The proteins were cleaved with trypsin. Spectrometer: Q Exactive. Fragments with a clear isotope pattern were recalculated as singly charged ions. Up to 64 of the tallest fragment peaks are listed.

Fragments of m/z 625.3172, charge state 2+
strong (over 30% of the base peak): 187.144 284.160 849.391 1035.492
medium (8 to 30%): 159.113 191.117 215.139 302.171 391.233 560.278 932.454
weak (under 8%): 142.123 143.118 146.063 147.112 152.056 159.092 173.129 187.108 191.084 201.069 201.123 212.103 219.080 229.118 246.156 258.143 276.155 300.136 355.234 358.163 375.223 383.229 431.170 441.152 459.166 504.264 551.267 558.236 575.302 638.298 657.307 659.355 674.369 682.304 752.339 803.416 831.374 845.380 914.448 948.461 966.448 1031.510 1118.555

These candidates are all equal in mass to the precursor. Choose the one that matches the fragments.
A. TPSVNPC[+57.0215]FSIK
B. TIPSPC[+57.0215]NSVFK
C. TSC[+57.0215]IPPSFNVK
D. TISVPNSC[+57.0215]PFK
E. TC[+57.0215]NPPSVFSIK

D, peptide TISVPNSC[+57.0215]PFK.

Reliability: 99%
What each peak is:
147.11  y1
391.23  y3
551.27  y4
638.30  y5
752.34  y6
849.39  y7
948.46  y8
1035.49  y9
215.14  b2
302.17  b3
831.37  y7-H2O
284.16  b3-H2O
383.23  b4-H2O
187.14  a2
159.11  SV-CO internal
173.13  IS-CO internal
187.11  SV internal
201.12  IS internal
212.10  PN internal
459.17  PNSC[+57.0215] internal